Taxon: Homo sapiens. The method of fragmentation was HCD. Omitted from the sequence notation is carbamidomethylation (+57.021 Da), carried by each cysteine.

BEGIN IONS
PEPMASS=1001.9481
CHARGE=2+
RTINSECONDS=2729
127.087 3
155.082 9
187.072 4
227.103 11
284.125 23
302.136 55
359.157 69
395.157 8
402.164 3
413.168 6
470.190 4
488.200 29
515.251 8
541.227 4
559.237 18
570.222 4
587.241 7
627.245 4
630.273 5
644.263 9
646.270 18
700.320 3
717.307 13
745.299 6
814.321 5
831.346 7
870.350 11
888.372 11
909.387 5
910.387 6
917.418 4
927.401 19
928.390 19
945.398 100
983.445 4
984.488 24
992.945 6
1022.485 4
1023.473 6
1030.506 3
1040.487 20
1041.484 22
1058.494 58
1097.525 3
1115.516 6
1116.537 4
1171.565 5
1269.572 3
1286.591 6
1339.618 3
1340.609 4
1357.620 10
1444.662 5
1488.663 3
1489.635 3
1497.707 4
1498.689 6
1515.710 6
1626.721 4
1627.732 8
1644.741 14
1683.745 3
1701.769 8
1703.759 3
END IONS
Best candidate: TEGNIDDSLIGGNASAEGPEG
Posterior probability: 99%
Alternatives: none close
Calculated monoisotopic mass: 2001.8763 Da | Intensity explained: 74%
Ion assignments:
359.157	y4+
1058.494	b10+
302.136	y3+
488.200	y5+
284.125	y3-H2O+
1041.484	b10-NH3+
1040.487	b10-H2O+
928.390	b9-NH3+
927.401	b9-H2O+
646.270	y7+
559.237	y6+
1644.741	b17+
717.307	y8+
888.372	y10+
227.103	internal PE
870.350	y10-H2O+
1357.620	b14+
155.082	internal GP
515.251	b5+
1701.769	b18+
1627.732	b17-NH3+
831.346	y9+
1498.689	b16-NH3+
413.168	internal EGPE
1515.710	b16+
745.299	b7+
992.945	parent-H2O++
1286.591	b13+
1115.516	b11+
630.273	b6+
1444.662	b15+
814.321	b8-H2O+
1171.565	y13+
1497.707	b16-H2O+
470.190	y5-H2O+
1626.721	b17-H2O+
187.072	y2-H2O+
1340.609	b14-NH3+
541.227	y6-H2O+
1488.663	y16+
127.087	internal GP-CO
1030.506	a10+
402.164	b4+
1269.572	b13-NH3+
1097.525	b11-H2O+
1683.745	b18-H2O+
1339.618	b14-H2O+